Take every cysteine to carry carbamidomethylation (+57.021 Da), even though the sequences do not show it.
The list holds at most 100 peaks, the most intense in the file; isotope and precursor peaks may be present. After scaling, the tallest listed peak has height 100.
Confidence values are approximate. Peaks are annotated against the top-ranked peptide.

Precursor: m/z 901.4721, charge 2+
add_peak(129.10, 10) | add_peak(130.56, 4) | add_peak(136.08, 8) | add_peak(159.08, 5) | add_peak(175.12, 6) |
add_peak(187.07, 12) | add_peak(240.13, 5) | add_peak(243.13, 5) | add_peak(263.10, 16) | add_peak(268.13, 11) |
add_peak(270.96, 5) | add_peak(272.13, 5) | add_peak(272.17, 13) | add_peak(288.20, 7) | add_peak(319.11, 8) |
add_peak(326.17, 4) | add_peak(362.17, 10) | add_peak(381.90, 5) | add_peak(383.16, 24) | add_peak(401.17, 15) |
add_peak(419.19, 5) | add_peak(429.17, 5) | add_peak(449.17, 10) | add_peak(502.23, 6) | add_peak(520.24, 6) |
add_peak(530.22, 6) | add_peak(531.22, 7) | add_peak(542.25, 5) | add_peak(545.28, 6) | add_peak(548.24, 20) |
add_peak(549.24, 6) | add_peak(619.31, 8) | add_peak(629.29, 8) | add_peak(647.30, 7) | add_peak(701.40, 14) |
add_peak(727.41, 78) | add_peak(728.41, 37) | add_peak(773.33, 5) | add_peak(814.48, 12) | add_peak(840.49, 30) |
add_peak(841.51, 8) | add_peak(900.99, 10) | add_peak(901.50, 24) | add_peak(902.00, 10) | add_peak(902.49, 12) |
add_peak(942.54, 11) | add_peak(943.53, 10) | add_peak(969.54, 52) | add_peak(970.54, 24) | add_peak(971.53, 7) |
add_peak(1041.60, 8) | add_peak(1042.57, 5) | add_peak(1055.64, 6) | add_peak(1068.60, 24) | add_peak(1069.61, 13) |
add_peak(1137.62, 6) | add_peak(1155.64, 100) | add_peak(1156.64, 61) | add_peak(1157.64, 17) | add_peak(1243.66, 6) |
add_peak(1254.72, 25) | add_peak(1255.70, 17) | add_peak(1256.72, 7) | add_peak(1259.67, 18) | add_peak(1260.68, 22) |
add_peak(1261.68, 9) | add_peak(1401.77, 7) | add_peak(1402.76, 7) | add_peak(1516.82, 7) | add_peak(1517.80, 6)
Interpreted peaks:
mz,ion
175.12,y1
288.20,y2
401.17,y3
727.41,y7
1068.60,y10
1155.64,y11
647.30,b5
1401.77,b13
383.16,y3-H2O
1137.62,y11-H2O
619.31,a5
629.29,b5-H2O or y12++
728.41,y7 isotope
1069.61,y10 isotope
1156.64,y11 isotope
1402.76,b13 isotope
Best match: [Acetyl]-VCDETSLVEIAAALIR (confident)
Modified residues: acetylation on the N-terminus; Elemental formula: C77H132N20O27S; Calculated monoisotopic mass: 1800.9292 Da; Mass error: +0.3 ppm; Backbone bonds with an ion: 6 of 15; Neutral mass: 1800.930 Da

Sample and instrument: Sample: Homo sapiens. The mass spectrometer used for acquisition was Q Exactive. MS2 resolution: low (0.5 m/z tolerance).